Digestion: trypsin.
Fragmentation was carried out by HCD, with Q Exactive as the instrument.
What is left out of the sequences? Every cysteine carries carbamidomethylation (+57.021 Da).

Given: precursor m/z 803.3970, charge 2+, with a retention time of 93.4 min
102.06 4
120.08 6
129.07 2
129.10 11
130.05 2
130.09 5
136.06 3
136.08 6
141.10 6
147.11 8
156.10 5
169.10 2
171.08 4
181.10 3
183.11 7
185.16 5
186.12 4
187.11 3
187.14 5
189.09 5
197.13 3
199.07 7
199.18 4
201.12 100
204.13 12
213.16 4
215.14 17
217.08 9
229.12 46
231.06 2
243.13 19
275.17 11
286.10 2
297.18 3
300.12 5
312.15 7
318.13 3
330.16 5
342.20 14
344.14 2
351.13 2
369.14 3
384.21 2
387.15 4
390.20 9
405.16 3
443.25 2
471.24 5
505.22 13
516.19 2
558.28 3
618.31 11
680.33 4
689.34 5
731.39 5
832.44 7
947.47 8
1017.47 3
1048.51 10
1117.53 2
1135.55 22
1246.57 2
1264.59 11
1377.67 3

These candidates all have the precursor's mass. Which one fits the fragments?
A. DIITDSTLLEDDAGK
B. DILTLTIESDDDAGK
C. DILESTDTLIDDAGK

C, peptide DILESTDTLIDDAGK. How many b and y ions match? 13 for A, 11 for B and 18 for C.

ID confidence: 99%
Assigned peaks: 147.11: y1+; 204.13: y2+; 275.17: y3+; 390.20: y4+; 505.22: y5+; 618.31: y6+; 731.39: y7+; 832.44: y8+; 947.47: y9+; 1048.51: y10+; 1135.55: y11+; 1264.59: y12+; 1377.67: y13+; 689.34: y13++; 229.12: b2+; 342.20: b3+; 471.24: b4+; 558.28: b5+; 129.10: y1-H2O+; 130.09: y1-NH3+; 186.12: y2-H2O+; 187.11: y2-NH3+; 1117.53: y11-H2O+; 1246.57: y12-H2O+; 680.33: y13-H2O++; 201.12: a2+; 443.25: a4+; 129.07: AG internal; 171.08: ST-H2O internal; 187.14: TL-CO internal; 189.09: ST internal; 197.13: TL-H2O internal; 199.07: ES-H2O internal; 215.14: TL internal; 217.08: ES internal; 231.06: DD internal; 243.13: LE internal; 300.12: EST-H2O internal; 312.15: LES-H2O internal; 318.13: EST internal; 330.16: LES internal; 344.14: IDD internal; 405.16: STDT internal; 102.06: immonium E